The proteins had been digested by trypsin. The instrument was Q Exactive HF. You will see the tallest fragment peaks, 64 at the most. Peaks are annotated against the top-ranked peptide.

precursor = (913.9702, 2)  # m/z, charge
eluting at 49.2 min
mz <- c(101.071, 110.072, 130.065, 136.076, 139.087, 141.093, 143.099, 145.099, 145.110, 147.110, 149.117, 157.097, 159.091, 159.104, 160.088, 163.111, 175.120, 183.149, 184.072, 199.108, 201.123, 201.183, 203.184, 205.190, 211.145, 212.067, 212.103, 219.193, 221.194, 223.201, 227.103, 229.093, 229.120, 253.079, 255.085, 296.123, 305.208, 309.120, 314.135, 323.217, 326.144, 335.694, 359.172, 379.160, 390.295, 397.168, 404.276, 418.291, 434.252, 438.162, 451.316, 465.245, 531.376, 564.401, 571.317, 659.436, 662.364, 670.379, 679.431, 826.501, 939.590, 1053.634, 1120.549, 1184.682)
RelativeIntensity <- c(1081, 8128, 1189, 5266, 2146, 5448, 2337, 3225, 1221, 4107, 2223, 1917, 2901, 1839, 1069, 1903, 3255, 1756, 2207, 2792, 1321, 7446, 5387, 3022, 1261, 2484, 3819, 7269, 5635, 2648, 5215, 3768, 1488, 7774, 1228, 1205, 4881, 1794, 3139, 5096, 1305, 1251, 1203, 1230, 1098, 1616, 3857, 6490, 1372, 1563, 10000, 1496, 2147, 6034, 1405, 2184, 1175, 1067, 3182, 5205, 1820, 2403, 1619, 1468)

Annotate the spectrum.
b2-NH3 212.067 | b2 229.093 | internal PES-H2O 296.123 | b3-NH3 309.120 | internal PES 314.135 | b3 326.144 | b4-NH3 438.162 | y1 451.316 | y2 564.401 | y3 679.431 | y4 826.501 | y5 939.590 | y6 1053.634 | y7 1184.682

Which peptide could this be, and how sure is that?
1. NNPESTMNLFDLK(itraq8) (99%)

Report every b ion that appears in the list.
b2 and b3.

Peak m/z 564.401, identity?
Peak at m/z 564.401, assigned y2: the last 2 residues (LK), charge 1+.

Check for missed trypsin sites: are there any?
No.

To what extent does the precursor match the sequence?
The error is +3.9 ppm, given a calculated m/z of 913.9666.